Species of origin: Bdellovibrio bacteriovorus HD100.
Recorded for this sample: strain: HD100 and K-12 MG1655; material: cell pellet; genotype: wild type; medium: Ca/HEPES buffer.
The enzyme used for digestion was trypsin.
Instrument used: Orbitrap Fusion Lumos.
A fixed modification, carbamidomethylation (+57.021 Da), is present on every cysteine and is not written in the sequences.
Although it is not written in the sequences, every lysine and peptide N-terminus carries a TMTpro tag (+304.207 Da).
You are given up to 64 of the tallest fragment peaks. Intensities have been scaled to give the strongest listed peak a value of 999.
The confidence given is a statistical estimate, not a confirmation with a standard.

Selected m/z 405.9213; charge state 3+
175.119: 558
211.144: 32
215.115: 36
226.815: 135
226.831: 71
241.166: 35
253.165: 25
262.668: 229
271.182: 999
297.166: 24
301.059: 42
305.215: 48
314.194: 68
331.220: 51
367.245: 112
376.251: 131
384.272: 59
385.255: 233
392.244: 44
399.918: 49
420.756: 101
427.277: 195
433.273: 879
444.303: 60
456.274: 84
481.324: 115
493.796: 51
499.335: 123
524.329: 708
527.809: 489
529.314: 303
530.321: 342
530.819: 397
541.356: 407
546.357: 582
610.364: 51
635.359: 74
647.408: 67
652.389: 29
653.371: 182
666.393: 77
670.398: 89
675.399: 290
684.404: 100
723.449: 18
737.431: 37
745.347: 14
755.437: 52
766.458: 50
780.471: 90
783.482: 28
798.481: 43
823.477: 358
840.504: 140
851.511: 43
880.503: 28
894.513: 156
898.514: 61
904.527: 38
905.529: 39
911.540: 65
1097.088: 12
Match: AGLEPLRR
Confidence: 0.99
Precursor error: +0.1 ppm | Matched intensity: 65% | Cleavages seen: 7 of 7 | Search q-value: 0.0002 | Observed mass: 1214.742 Da
Peak labels:
175.12	y1
331.22	y2
444.30	y3
541.36	y4
271.18	y4 2+
670.40	y5
783.48	y6
392.24	y6 2+
840.50	y7
420.76	y7 2+
376.25	b1
433.27	b2
546.36	b3
675.40	b4
314.19	y2-NH3
427.28	y3-NH3
524.33	y4-NH3
262.67	y4-NH3 2+
652.39	y5-H2O
653.37	y5-NH3
766.46	y6-NH3
823.48	y7-NH3
647.41	a4
399.92	parent-H2O 3+
211.14	internal-PL
367.25	internal-PLR
305.22	whole tag